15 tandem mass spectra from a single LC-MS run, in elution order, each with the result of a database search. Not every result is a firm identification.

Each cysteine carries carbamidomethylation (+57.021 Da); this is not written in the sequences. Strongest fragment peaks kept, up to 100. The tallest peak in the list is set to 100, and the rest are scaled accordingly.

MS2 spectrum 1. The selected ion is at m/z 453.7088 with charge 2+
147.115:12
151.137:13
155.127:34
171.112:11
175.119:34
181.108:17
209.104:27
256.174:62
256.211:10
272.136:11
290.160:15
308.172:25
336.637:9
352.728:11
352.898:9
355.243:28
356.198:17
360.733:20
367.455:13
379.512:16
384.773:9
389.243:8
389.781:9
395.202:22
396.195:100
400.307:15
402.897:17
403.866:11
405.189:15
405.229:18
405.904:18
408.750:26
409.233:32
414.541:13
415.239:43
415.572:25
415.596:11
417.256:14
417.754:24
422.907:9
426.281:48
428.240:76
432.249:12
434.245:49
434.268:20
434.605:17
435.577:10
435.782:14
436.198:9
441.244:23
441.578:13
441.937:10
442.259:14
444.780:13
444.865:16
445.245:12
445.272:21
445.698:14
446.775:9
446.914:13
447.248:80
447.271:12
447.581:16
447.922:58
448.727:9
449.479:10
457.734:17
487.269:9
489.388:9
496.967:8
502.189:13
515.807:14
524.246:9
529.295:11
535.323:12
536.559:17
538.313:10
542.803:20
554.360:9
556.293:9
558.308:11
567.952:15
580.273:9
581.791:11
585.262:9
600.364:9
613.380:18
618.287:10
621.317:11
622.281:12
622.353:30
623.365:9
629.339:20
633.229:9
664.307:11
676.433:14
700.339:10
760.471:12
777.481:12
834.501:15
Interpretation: DRDDMVR - 25%; else anything else - 75%
Labelled peaks: y6++ = 396.20, y2-H2O = 256.17, y1 = 175.12, y3 = 405.23, b4 = 502.19, b2 = 272.14, b5 = 633.23

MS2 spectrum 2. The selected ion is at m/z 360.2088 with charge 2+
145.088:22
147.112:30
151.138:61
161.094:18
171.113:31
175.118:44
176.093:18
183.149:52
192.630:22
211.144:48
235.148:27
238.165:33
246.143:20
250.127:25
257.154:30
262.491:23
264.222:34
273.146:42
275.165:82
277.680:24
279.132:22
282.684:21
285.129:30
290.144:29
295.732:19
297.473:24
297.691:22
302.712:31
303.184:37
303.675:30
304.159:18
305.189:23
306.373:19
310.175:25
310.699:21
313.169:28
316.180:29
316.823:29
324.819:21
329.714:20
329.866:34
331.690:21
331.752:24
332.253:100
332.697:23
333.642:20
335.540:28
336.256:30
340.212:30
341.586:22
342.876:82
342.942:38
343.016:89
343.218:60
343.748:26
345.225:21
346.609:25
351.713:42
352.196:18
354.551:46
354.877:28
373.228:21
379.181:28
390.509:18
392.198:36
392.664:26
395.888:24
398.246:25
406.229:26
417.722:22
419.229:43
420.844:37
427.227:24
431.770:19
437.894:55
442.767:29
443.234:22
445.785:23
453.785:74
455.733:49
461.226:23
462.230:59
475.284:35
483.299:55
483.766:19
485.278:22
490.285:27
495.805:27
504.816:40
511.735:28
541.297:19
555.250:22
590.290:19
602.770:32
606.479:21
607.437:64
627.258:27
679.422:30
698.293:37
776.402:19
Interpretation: no peptide assigned

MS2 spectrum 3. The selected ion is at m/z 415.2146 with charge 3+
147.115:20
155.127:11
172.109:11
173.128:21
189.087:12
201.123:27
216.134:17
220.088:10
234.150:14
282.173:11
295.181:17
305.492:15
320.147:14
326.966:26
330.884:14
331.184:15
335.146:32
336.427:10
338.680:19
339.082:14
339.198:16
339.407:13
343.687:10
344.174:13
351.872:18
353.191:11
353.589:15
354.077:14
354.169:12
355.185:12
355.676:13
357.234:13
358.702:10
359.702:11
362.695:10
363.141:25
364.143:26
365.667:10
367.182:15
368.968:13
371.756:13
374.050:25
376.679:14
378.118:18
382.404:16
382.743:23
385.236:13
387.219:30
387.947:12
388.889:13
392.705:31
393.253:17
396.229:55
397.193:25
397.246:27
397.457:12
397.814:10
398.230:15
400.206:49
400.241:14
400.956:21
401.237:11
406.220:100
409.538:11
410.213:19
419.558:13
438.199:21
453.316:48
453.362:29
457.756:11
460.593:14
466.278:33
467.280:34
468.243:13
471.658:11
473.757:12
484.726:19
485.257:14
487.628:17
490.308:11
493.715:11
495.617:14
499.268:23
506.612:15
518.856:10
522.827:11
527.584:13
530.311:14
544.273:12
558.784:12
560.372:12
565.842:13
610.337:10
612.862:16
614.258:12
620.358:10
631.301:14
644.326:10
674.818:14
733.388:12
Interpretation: no reliable match

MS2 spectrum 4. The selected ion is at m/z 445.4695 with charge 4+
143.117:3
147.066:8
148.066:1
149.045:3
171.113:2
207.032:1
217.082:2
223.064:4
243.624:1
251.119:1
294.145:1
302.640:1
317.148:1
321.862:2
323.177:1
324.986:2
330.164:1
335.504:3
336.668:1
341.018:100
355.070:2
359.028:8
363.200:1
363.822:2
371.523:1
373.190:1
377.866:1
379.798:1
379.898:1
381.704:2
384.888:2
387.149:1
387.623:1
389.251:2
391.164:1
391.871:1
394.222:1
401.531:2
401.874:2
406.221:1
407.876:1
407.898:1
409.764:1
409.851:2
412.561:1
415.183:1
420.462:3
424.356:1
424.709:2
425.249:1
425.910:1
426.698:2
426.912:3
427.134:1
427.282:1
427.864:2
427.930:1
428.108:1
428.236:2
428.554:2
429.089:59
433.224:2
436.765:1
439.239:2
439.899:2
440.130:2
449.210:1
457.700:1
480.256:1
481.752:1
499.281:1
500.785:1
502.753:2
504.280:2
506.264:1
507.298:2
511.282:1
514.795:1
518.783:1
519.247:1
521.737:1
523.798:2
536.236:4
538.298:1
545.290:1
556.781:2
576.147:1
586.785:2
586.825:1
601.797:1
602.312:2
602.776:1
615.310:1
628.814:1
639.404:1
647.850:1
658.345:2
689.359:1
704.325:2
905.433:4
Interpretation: DKYEPAAVSEQGDKK(+114.04) - 60%; else DKYEPAAVSEQGDK(+114.04)K - 30%
Labelled peaks, assuming the first: b4 = 536.24, y7 = 905.43, y8+++ = 335.50, y3 = 504.28, y8++ = 502.75, y2 = 389.25, b6 = 704.33, b5++ = 317.15, y5-NH3++ = 336.67, y5 = 689.36

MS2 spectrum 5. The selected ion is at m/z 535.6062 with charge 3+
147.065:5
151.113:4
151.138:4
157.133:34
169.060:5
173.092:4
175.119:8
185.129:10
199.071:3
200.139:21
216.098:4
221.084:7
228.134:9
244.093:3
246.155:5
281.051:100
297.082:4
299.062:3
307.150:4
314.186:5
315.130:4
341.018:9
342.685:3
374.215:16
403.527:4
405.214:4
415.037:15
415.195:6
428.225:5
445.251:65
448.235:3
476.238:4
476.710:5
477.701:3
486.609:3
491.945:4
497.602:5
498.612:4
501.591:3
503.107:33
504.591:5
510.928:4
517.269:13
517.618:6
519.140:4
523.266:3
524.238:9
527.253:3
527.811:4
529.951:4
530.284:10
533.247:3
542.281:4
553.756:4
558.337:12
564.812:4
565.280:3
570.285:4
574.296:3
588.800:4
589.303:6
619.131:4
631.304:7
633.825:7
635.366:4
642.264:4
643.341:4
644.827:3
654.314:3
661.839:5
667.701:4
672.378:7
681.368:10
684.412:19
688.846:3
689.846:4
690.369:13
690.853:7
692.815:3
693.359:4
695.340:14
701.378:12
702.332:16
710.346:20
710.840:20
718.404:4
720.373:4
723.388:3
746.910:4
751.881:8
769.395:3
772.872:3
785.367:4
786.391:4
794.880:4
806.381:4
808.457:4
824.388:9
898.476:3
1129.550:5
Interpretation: (+42.01)-SSK(+114.04)TASTNNIAQAR - 99%
Chemical formula: C63H109N23O26 | Share of listed intensity explained: 19% | Bond coverage: 7 of 13 | Order not fixed by the main ion series: S1-A5, S6-N8
Labelled peaks: y4 = 445.25, y3 = 374.22, y5 = 558.34, b9++ = 524.24, y1 = 175.12, y6 = 672.38, b5 = 631.30, y11-NH3 = 1129.55, y2 = 246.16, y4-NH3 = 428.23, b5-H2O++ = 307.15, y11-NH3++ = 565.28, b2-H2O = 199.07, y7-NH3 = 769.40

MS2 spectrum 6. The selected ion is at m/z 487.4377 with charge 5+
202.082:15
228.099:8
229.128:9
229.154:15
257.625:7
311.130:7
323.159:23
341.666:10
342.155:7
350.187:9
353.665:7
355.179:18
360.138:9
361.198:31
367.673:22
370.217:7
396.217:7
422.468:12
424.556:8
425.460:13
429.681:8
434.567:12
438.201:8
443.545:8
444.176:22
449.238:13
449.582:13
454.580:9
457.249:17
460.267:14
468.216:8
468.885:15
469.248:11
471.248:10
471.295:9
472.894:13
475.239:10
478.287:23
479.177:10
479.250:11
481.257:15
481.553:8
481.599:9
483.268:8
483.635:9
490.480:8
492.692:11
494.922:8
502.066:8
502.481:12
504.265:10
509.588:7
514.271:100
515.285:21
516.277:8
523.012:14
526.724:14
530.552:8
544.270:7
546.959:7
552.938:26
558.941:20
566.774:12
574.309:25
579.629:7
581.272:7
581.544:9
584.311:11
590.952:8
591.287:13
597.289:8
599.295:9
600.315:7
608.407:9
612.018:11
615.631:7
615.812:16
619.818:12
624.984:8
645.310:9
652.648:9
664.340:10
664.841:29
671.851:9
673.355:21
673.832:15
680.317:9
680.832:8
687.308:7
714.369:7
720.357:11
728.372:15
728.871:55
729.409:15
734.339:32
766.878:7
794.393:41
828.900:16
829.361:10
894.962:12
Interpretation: unknown

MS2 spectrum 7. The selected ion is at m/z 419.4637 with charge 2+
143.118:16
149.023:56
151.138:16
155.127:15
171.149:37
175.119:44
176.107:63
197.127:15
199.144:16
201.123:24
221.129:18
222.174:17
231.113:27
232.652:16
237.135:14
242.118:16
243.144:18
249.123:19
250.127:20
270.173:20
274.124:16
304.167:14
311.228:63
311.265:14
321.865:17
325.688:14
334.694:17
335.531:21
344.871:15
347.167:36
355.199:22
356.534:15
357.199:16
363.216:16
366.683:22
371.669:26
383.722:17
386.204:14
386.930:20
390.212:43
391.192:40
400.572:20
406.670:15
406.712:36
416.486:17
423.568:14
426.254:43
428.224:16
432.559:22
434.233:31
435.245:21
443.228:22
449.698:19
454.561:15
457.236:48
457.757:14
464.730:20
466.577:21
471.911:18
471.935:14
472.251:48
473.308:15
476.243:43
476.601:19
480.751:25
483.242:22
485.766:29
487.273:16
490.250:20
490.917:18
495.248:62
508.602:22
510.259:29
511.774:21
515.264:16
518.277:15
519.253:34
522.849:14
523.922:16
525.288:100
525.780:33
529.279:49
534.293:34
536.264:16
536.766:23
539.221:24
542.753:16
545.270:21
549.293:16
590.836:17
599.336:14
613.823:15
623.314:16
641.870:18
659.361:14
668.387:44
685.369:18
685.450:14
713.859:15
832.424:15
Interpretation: no reliable match

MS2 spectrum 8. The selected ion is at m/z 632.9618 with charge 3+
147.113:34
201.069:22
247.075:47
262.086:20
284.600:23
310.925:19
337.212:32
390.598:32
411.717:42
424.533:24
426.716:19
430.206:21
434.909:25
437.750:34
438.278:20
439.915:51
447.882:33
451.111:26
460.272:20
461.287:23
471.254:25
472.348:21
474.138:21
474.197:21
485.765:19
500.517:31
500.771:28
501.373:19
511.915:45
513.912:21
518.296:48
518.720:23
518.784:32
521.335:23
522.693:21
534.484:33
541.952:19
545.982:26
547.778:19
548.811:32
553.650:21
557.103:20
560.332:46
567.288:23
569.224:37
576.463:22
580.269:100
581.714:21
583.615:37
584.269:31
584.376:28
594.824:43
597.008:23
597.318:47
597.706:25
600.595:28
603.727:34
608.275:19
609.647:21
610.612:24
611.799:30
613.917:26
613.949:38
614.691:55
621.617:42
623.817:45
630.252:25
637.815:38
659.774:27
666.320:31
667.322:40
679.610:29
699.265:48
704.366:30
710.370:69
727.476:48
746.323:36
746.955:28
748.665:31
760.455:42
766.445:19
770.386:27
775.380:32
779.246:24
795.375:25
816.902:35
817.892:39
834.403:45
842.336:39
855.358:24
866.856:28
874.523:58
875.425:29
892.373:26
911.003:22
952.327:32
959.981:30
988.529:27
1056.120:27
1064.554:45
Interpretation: unassigned

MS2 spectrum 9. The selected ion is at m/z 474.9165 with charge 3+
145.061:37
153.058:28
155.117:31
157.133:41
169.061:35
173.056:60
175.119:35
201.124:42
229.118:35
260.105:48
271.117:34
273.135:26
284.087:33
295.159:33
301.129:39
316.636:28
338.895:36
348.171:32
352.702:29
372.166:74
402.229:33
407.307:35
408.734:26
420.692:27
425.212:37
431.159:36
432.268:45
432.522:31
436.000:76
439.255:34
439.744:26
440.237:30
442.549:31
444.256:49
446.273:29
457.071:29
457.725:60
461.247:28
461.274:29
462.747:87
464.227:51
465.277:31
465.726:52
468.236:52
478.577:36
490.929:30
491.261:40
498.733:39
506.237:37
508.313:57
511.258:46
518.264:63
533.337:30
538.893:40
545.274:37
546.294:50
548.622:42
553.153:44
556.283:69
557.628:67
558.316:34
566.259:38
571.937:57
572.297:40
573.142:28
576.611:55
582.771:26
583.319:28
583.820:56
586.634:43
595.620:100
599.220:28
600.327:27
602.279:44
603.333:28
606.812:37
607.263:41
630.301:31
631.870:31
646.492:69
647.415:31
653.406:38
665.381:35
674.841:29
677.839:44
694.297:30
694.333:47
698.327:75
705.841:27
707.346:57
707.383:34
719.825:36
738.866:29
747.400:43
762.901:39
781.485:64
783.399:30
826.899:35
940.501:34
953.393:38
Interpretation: unknown

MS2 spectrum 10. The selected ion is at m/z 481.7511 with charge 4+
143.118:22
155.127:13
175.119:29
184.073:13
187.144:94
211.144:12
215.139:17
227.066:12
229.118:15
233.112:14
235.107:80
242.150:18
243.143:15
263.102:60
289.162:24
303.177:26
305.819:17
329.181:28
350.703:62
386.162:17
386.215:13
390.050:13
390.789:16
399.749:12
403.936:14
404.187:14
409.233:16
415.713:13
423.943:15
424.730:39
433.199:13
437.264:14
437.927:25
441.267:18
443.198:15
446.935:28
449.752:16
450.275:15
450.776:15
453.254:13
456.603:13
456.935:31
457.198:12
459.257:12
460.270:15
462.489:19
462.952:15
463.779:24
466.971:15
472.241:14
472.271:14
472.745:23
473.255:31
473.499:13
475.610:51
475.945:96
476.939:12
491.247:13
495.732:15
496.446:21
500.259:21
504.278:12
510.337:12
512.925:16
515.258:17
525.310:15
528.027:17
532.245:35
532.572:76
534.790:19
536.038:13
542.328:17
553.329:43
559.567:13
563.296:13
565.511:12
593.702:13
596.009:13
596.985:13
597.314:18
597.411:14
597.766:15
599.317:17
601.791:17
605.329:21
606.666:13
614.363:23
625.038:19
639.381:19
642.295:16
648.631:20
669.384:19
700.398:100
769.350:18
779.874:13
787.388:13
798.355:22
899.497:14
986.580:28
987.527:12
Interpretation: unknown

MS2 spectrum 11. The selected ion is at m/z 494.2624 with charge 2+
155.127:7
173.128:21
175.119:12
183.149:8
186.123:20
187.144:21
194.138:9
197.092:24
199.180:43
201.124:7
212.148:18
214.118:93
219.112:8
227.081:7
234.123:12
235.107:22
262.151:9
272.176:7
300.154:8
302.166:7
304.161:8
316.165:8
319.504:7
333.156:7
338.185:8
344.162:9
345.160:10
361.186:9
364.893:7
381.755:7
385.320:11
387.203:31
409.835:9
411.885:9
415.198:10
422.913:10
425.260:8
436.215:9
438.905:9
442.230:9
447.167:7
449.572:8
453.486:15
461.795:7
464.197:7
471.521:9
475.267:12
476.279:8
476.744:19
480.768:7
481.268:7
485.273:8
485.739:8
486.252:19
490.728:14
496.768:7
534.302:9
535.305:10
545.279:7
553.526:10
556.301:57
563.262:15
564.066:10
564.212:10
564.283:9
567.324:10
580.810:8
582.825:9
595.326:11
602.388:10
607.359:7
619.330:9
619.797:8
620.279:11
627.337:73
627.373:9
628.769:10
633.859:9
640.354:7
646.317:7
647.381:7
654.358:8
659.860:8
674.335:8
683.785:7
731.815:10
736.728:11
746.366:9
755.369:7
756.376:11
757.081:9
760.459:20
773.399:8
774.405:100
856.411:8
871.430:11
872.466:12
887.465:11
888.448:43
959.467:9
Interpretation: VNFAHFPR - 85%; else anything else - 15%
Chemical formula: C47H66N14O10 | Share of listed intensity explained: 35% | Bond coverage: 6 of 7 | Order not fixed by the main ion series: H5-F6
Labelled peaks: y6 = 774.41, b2 = 214.12, y5 = 627.34, y4 = 556.30, y7 = 888.45, b2-NH3 = 197.09, a2 = 186.12, y1 = 175.12, y7-NH3 = 871.43, b4-NH3 = 415.20, y7-NH3++ = 436.22, b3-NH3 = 344.16, b3 = 361.19, internal NFA = 333.16, y2 = 272.18

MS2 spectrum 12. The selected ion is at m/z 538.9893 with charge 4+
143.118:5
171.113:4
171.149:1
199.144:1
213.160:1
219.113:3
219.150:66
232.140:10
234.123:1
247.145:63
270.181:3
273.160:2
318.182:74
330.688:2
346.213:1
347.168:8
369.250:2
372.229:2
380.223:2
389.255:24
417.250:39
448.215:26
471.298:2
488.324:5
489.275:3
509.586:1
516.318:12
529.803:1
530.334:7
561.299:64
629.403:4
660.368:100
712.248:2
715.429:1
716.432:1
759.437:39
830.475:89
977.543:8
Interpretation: no peptide assigned
Some peaks fit a peptide that may have been co-isolated: VFAVVITDGR [z=2] - y2 = 232.14, b2 = 247.15, b3 = 318.18, y3 = 347.17, b4 = 417.25, y4 = 448.22, b5 = 516.32, y5 = 561.30, b6 = 629.40, y6 = 660.37, y7 = 759.44, y8 = 830.48, y9 = 977.54

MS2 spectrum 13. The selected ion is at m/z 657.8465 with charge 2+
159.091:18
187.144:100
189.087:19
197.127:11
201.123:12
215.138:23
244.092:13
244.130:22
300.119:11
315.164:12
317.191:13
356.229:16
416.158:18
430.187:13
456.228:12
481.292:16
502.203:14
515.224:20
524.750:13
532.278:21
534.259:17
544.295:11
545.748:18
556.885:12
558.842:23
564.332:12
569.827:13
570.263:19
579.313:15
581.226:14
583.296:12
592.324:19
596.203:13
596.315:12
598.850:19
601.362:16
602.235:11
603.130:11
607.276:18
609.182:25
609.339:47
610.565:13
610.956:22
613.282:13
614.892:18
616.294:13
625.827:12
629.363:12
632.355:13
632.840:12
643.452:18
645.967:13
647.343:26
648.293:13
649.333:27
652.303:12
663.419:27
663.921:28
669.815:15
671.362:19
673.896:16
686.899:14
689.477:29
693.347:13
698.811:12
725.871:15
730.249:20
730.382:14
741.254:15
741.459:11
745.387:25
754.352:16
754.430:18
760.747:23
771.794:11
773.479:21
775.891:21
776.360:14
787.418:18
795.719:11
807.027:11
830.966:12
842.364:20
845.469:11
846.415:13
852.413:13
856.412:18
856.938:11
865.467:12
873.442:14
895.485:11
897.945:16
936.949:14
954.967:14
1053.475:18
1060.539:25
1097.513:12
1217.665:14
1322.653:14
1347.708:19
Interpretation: no peptide assigned

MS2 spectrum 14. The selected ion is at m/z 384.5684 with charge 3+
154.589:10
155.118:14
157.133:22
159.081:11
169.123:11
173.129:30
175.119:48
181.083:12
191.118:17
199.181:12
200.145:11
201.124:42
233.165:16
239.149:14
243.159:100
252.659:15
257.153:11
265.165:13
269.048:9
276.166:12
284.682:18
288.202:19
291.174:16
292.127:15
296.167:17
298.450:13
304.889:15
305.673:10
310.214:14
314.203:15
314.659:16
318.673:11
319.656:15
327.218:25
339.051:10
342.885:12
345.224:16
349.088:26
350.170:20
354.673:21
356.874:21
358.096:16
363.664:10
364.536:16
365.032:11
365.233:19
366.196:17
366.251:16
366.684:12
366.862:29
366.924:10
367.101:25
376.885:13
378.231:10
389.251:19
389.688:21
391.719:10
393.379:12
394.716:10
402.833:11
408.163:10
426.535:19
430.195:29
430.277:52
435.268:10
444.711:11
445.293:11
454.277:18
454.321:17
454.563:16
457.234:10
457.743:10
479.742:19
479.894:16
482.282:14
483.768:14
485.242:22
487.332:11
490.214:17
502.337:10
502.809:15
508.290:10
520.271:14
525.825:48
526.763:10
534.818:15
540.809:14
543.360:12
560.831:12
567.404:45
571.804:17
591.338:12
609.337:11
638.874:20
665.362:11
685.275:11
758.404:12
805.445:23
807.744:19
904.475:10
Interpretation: TSGHLLLGVVR - 55%; else anything else - 45%
Labelled peaks: y4 = 430.28, y1 = 175.12, y10++ = 525.83, b6-H2O++ = 296.17, y5 = 543.36, b6 = 609.34

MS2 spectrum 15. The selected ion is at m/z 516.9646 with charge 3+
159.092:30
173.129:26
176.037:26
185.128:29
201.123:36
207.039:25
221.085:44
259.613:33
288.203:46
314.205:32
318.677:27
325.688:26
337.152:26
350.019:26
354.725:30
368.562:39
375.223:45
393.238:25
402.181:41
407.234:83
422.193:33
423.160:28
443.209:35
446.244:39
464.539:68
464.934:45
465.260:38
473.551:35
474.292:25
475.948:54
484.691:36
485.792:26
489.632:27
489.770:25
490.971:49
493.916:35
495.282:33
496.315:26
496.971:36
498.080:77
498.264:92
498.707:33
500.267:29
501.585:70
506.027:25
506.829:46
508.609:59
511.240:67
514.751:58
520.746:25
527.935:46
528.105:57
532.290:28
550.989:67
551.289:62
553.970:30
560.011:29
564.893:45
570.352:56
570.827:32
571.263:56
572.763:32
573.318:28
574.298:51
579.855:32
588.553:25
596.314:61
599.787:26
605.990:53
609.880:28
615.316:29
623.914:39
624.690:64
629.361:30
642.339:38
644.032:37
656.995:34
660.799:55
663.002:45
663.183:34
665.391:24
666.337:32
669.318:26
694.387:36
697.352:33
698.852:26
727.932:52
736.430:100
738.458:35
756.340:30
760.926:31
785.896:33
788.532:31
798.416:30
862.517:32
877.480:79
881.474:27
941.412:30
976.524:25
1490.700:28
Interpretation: no confident match

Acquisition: Biological source: Homo sapiens. Experimental condition: treatment: vehicle (DMSO). Digestion was done with trypsin. Peptides were fragmented with HCD and the spectra were recorded on Orbitrap Fusion Lumos.